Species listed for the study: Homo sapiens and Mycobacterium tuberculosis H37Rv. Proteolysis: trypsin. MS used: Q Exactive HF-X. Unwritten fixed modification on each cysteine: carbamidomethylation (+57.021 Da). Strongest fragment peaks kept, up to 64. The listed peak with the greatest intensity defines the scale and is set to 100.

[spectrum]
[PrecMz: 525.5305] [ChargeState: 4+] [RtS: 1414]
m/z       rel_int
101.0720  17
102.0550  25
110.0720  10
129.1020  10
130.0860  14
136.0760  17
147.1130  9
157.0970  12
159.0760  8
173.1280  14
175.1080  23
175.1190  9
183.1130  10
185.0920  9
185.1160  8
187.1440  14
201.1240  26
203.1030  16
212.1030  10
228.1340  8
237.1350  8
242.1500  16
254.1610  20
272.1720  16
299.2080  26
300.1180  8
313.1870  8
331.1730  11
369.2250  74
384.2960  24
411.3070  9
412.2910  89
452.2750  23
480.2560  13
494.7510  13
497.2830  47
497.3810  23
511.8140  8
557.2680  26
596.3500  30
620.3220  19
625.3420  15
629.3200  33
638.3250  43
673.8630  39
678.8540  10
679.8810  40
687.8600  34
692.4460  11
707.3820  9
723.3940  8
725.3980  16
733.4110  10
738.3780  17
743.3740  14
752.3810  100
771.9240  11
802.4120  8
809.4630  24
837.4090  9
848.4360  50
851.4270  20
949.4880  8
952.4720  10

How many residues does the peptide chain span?
Number of residues: 19.

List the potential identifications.
SSRPEPSPRPPSVEVQPRP
Confidence: near certain

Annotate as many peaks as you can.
{"Q immonium": 101.07, "E immonium": 102.06, "int. PS-CO": 157.10, "int. PS": 185.09, "y3 2+": 185.12, "int. VQ": 228.13, "y2-H2O": 254.16, "y2": 272.17, "b3": 331.17, "y3": 369.23, "y4-NH3": 480.26, "y4": 497.28, "b5": 557.27, "y5": 596.35, "b12-H2O 2+": 629.32, "b12 2+": 638.33, "b13-H2O 2+": 678.85, "y12 2+": 679.88, "b13 2+": 687.86, "y6-H2O": 707.38, "y13 2+": 723.39, "y6": 725.40, "b14-H2O 2+": 743.37, "b14 2+": 752.38, "y14 2+": 771.92}

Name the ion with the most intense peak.
The ion b14 2+ accounts for m/z 752.3810: the first 14 residues (SSRPEPSPRPPSVE), charge 2+.

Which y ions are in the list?
y2, y3, y4, y5, y6, y12, y13 and y14.

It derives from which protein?
Cell wall synthesis protein CwsA (cwsA, P9WJF2, Mycobacterium tuberculosis), residues 127 to 145.

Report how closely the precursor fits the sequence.
The deviation from the calculated m/z of 525.5303 is +0.4 ppm.